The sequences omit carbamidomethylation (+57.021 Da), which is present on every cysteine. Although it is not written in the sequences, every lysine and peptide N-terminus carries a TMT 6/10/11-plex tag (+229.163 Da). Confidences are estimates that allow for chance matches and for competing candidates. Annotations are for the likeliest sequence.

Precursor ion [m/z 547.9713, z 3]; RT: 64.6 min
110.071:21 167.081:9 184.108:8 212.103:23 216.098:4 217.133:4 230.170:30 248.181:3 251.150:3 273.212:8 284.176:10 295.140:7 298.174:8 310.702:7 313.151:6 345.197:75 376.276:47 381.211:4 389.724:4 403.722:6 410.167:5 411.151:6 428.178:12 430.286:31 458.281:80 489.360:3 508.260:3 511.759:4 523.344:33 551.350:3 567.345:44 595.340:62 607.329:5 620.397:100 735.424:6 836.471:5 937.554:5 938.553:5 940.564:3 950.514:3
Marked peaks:
y1 +K	376.276
y2 +F	523.344
y3 +P	620.397
y3++	310.702
y4 +D	735.424
y5 +T	836.471
y6 +N	950.514
b1 +D	345.197
b2 +L	458.281
b3 +H	595.340
b3++	298.174
b5++ +PN	403.722
b7++ +TD	511.759
a2	430.286
a3	567.345
internal PN-CO	184.108
internal PN	212.103
internal NT	216.098
internal LH	251.150
internal PNT-H2O	295.140
internal PNT	313.151
internal PNTD	428.178
immonium H	110.071
tag ion	230.170
Best candidate: DLHPNTDPFK (0.99)
Precursor error: -0.4 ppm; Matched intensity: 89%; Bond coverage: 9 of 9; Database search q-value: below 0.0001; Protein: Cadherin-13 (Cdh13, Q9WTR5); Organism: Mus musculus; Precursor neutral mass: 1640.892 Da; Order not shown by the fragments: none

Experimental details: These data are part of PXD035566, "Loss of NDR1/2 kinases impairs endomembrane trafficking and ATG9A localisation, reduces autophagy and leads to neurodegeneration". The specimen is from Mus musculus. Hippocampus lysis, trypsin digestion, TMT 10-plex labelling, pooling, C18 cleanup, sequential TiO2/Fe-NTA phosphoenrichment (flow-through for total proteome), high-pH reversed-phase fractionation; DDA on Orbitrap Eclipse with HCD MS2 or SPS MS3. Conditions of this sample: strain: C57BL/6J background; material: hippocampus; time: postnatal day 20; extract: total proteome (phospho-enrichment flow-through), high-pH reversed-phase fraction; tmt mix: 5 control and 5 Ndr1/2 double knockout hippocampi; fraction: high-pH fraction 4. Proteins were digested with trypsin. Peptides were fragmented with HCD and the spectra were recorded on Orbitrap Eclipse.